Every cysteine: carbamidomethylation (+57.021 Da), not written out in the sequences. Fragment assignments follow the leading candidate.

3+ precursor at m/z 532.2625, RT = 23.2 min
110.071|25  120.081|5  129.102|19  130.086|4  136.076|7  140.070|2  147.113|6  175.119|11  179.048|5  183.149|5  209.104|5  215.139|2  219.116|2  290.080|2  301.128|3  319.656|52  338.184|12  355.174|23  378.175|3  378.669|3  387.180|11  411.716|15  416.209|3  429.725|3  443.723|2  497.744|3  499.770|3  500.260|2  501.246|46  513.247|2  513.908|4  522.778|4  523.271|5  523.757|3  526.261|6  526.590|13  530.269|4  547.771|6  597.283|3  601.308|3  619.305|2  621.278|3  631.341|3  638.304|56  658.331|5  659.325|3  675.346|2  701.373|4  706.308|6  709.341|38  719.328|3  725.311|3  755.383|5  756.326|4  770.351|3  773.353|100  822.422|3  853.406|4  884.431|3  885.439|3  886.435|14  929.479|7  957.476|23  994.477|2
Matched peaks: y1 +R = 175.119 | y2 +Y = 338.184 | y3 +Y = 501.246 | y4 +H = 638.304 | y4++ = 319.656 | y5 +A = 709.341 | y5++ = 355.174 | y6 +I = 822.422 | y6++ = 411.716 | y8 +GD = 994.477 | y8++ = 497.744 | y11++ +ATA = 619.305 | b5 = 530.269 | b6 +A = 601.308 | b7 +G = 658.331 | b8 +D = 773.353 | b8++ = 387.180 | b9 +I = 886.435 | b9++ = 443.723 | b10 +A = 957.476 | b11++ +H = 547.771 | y4-NH3 = 621.278 | b5-NH3 = 513.247 | b8-NH3 = 756.326 | b8-H2O++ = 378.175 | b8-NH3++ = 378.669 | a10 = 929.479 | precursor-H2O+++ = 526.261 | precursor-NH3+++ = 526.590 | int. AH = 209.104 | int. HY = 301.128 | imm(H) = 110.071 | imm(Y) = 136.076
Best candidate: NSRATAGDIAHYYR (very high, 99%)
Modified residues: none
Monoisotopic mass: 1593.7648 Da
Share of listed intensity explained: 80%
Bond coverage: 10 of 13
Observed mass: 1593.766 Da

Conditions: Frag. method: HCD. Source: synthetic peptides.